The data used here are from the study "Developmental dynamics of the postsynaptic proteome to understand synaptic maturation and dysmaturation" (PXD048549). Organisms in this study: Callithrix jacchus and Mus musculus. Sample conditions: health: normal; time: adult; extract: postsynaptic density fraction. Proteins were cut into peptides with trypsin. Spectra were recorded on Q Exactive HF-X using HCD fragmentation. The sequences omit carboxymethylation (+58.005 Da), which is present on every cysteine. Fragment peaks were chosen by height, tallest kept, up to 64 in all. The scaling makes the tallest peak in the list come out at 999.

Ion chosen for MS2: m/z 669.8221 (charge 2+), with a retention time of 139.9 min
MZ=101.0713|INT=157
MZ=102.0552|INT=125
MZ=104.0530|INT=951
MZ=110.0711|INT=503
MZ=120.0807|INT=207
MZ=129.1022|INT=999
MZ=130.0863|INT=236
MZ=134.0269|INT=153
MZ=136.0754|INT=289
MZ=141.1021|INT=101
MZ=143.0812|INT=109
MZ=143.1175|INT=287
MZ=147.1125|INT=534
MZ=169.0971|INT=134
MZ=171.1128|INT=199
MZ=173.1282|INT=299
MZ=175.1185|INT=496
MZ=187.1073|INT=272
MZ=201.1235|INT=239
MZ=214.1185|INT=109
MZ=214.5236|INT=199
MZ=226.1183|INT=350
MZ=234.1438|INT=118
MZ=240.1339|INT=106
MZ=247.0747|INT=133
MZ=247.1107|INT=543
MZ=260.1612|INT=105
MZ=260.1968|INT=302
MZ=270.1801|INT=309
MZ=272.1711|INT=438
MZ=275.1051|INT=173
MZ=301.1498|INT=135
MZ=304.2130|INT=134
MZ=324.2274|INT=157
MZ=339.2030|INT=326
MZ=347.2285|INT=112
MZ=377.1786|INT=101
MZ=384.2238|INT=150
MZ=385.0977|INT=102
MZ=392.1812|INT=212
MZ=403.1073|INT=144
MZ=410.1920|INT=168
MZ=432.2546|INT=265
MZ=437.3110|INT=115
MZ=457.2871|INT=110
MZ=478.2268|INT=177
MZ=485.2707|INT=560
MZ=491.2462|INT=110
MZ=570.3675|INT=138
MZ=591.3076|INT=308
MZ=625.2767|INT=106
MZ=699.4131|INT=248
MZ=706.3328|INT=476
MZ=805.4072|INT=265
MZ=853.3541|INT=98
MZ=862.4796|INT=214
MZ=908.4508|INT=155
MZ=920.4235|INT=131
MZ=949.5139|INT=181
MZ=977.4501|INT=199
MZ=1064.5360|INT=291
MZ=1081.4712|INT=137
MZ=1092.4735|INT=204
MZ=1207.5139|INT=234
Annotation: {"y1 +K": 147.1125, "y4 +RPG": 457.2871, "y5 +I": 570.3675, "y6 +E": 699.4131, "y7 +Y": 862.4796, "y8 +S": 949.5139, "y9 +D": 1064.5360, "b2 +LC": 275.1051, "y1-H2O": 129.1022, "y1-NH3": 130.0863, "y2-NH3": 187.1073, "a2": 247.1107, "Imm-E": 102.0552, "Imm-Y": 136.0754}
Candidate sequences: {"LCDSYEIRPGK": "99%"}
Precursor mass error: +0.8 ppm
Intensity explained: 28%
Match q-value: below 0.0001
Order taken from the database: L1-C2, R8-G10